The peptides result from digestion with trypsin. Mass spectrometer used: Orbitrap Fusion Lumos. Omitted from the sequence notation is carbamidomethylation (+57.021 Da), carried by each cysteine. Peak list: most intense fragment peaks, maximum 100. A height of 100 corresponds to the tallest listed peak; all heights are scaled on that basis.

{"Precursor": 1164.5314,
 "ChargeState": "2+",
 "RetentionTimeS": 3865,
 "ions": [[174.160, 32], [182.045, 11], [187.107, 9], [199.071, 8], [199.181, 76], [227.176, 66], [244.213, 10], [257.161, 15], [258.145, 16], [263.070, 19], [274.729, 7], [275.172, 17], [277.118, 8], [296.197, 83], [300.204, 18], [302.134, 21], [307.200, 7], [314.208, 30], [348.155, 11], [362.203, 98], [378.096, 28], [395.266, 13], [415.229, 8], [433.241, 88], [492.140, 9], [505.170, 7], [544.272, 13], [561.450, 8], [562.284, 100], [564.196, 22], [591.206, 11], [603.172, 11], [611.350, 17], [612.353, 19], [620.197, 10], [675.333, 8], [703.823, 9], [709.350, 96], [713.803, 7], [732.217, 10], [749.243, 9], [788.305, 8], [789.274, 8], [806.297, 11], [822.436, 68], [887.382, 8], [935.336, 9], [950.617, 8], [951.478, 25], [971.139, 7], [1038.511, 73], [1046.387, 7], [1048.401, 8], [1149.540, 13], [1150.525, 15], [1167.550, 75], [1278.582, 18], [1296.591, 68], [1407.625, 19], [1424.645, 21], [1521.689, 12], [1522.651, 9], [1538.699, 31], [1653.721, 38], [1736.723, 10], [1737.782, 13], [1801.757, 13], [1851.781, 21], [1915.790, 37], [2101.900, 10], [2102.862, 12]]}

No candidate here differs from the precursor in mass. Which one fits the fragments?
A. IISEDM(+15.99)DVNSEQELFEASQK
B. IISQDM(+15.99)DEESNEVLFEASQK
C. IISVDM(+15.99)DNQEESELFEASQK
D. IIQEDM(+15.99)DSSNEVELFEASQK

The answer is C. b and y ions that find a matching peak: 10 for A, 9 for B, 18 for C and 9 for D.

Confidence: near certain, 99%
Interpreted peaks: {"y2": 275.17, "y3": 362.20, "y4": 433.24, "y5": 562.28, "y6": 709.35, "y7": 822.44, "y8": 951.48, "y9": 1038.51, "y10": 1167.55, "y11": 1296.59, "y12": 1424.65, "y13": 1538.70, "y14": 1653.72, "y16": 1915.79, "y18": 2101.90, "b2": 227.18, "b3": 314.21, "b6": 675.33, "y2-H2O": 257.16, "y2-NH3": 258.15, "y4-H2O": 415.23, "y5-H2O": 544.27, "y10-H2O": 1149.54, "y10-NH3": 1150.53, "y11-H2O": 1278.58, "y12-NH3": 1407.63, "y12-H2O²⁺": 703.82, "y16-CH4SO": 1851.78, "b3-H2O": 296.20, "b4-H2O": 395.27, "b8-NH3": 887.38, "a2": 199.18, "int(SV)": 187.11, "int(DM(+15.99))": 263.07, "int(FE)": 277.12, "int(SVD)": 302.13, "int(FEA)": 348.16, "int(DM(+15.99)D)": 378.10, "int(DM(+15.99)DN)": 492.14, "int(M(+15.99)DNQ)": 505.17}